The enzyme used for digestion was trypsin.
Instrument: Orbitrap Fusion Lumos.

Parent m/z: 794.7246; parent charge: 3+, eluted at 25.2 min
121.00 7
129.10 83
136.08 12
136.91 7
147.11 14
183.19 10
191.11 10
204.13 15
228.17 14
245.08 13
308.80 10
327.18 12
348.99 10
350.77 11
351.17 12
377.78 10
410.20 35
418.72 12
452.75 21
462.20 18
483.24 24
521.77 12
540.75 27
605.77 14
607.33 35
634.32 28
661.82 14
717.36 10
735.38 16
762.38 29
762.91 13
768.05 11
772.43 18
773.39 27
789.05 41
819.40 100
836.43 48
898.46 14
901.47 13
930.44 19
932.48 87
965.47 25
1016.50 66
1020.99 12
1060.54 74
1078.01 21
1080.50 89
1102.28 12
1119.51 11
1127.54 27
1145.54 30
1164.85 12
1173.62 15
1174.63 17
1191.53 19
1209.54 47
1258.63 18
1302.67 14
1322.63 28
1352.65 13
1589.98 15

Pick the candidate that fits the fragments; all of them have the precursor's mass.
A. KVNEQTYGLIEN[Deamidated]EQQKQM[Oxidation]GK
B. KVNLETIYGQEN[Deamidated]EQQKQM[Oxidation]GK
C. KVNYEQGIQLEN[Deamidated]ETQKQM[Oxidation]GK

Best fit: C

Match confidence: 0.99
Matched peaks: {"129.10": "y1-H2O+", "136.08": "Y immonium", "147.11": "y1+", "204.13": "y2+", "228.17": "b2+", "245.08": "int EN[Deamidated]", "351.17": "y3+", "410.20": "b7++", "418.72": "y7++", "462.20": "y4-NH3+", "483.24": "y8++", "521.77": "b9-H2O++", "540.75": "y9++", "607.33": "y5+", "634.32": "b5+", "661.82": "y11++", "735.38": "y6+", "762.38": "b6+", "772.43": "y7-CH4SO+", "773.39": "y13-H2O++", "789.05": "precursor-NH3+++", "819.40": "b7+", "836.43": "y7+", "901.47": "y8-CH4SO+", "930.44": "y16-H2O++", "932.48": "b8+", "965.47": "y8+", "1016.50": "b17++", "1020.99": "y17++", "1060.54": "b9+", "1078.01": "y18++", "1080.50": "y9+", "1127.54": "y19++", "1145.54": "y10-CH4SO+", "1173.62": "b10+", "1174.63": "b10+ 13C", "1191.53": "y10-H2O+", "1209.54": "y10+", "1258.63": "y11-CH4SO+", "1302.67": "b11+", "1322.63": "y11+"}